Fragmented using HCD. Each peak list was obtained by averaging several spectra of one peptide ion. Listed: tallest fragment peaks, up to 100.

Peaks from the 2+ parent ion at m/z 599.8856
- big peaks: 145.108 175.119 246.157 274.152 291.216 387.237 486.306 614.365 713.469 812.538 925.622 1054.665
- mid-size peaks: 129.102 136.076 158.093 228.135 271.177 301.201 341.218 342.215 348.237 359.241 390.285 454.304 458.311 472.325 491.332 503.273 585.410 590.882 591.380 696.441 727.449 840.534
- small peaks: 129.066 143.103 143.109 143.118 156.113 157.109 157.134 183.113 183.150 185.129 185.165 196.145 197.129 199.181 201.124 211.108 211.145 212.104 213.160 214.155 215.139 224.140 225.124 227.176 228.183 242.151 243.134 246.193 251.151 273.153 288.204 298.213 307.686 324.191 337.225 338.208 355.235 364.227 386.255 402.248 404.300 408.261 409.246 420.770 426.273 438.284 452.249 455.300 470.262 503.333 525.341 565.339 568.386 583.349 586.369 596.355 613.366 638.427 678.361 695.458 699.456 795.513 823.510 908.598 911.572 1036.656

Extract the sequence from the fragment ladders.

The precursor's neutral mass is 1197.757 Da, given m/z 599.8856 and charge 2+.

y ladder as read from the C-terminus, with water plus a proton (19.018) as the base:
y1 175.119: +156.101 = R
y2 288.204: +113.085 = L/I
y3 359.241: +71.037 = A
y4 472.325: +113.084 = L/I
y5 585.410: +113.085 = L/I
y6 713.469: +128.059 = Q
y7 812.538: +99.069 = V
y8 925.622: +113.084 = L/I
Whole peptide (MH+) minus the last y ion: 273.14 = E with the terminal +144.10

b ladder, read from the N-terminal end, beginning with a proton (1.007):
b1 274.152: +273.145 = E with the terminal +144.10
b2 387.237: +113.085 = L/I
b3 486.306: +99.069 = V
b4 614.365: +128.059 = Q
b5 727.449: +113.084 = L/I
b6 840.534: +113.085 = L/I
b7 911.572: +71.038 = A
Spacing between the final b ion and MH+ minus water: 269.18 = possibly L/I + R (order not shown)

Calculated mass 1197.757 Da; matched peptide [+144.1021]-EIVQILALR. Caveat: nothing in these steps tells L from I.

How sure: very high
Assignments: 145.108 (cleaved tag), 157.109 (y1-H2O), 157.134 (internal-LA-CO), 158.093 (y1-NH3), 175.119 (y1), 185.129 (internal-LA), 185.165 (internal-IV-CO), 199.181 (internal-IL-CO), 213.160 (internal-IV), 214.155 (internal-QI-CO), 227.176 (internal-IL), 228.135 (internal-VQ), 242.151 (internal-QI), 246.157 (a1), 271.177 (y2-NH3), 274.152 (b1), 288.204 (y2), 298.213 (internal-ILA), 341.218 (internal-IVQ), 342.215 (y3-NH3), 355.235 (internal-QIL), 359.241 (y3), 387.237 (b2), 426.273 (internal-QILA), 454.304 (internal-IVQI), 455.300 (y4-NH3), 458.311 (a3), 472.325 (y4), 486.306 (b3), 568.386 (y5-NH3), 585.410 (y5), 586.369 (a4), 590.882 (parent-H2O^2+), 591.380 (parent-NH3^2+), 596.355 (b4-H2O), 614.365 (b4), 696.441 (y6-NH3), 699.456 (a5), 713.469 (y6), 727.449 (b5), 795.513 (y7-NH3), 812.538 (y7), 823.510 (b6-NH3), 840.534 (b6), 908.598 (y8-NH3), 911.572 (b7), 925.622 (y8)